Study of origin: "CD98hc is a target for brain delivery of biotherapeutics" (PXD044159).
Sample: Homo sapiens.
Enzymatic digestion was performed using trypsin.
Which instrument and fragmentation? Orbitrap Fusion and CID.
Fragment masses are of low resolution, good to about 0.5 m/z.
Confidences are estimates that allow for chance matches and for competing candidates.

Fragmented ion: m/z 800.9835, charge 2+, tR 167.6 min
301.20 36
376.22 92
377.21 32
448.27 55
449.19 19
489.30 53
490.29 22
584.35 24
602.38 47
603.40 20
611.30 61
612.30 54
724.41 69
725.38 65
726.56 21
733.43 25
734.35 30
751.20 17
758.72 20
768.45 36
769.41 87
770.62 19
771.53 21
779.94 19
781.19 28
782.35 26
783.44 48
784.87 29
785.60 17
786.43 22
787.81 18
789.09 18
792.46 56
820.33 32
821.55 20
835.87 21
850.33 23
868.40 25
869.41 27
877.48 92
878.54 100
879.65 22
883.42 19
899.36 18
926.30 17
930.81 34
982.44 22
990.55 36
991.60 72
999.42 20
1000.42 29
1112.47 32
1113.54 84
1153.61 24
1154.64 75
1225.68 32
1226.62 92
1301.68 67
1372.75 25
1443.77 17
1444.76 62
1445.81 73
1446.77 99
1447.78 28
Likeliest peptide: [TMT6plex]-AFYLGSMLIK[TMT6plex]
Probability correct: 0.99
PTMs: a TMT 6/10/11-plex tag on the N-terminus and a TMT 6/10/11-plex tag on K10
Elemental formula: C71[13C]8H127N13[15N]2O17S
Theoretical neutral mass: 1599.9464 Da
Share of listed intensity explained: 34%
Cleavages seen: 9 of 9
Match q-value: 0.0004
Source protein: Ankyrin repeat and sterile alpha motif domain-containing protein 1B (ANKS1B, Q7Z6G8)
Position in protein: 1064-1073
Organism: Homo sapiens
Precursor neutral mass: 1599.952 Da
Residues the ladder does not order: none
Annotated peaks:
301.20 36 b1+
376.22 92 y1+
377.21 32 y1+ M+1
448.27 55 b2+
449.19 19 b2+ M+1
489.30 53 y2+
490.29 22 y2+ M+1
584.35 24 y3-H2O+
602.38 47 y3+
603.40 20 y3+ M+1
611.30 61 b3+
612.30 54 none
724.41 69 b4+
725.38 65 none
726.56 21 none
733.43 25 y4+
734.35 30 none
751.20 17 none
758.72 20 none
768.45 36 none
769.41 87 none
770.62 19 none
771.53 21 none
779.94 19 none
781.19 28 none
782.35 26 none
783.44 48 none
784.87 29 none
785.60 17 none
786.43 22 none
787.81 18 none
789.09 18 none
792.46 56 none
820.33 32 y5+
821.55 20 none
835.87 21 none
850.33 23 b6-H2O+
868.40 25 b6+
869.41 27 none
877.48 92 y6+
878.54 100 none
879.65 22 none
883.42 19 none
899.36 18 none
926.30 17 none
930.81 34 none
982.44 22 none
990.55 36 y7+
991.60 72 none
999.42 20 b7+
1000.42 29 none
1112.47 32 b8+
1113.54 84 none
1153.61 24 y8+
1154.64 75 none
1225.68 32 b9+
1226.62 92 none
1301.68 67 none
1372.75 25 none
1443.77 17 none
1444.76 62 none
1445.81 73 none
1446.77 99 none
1447.78 28 none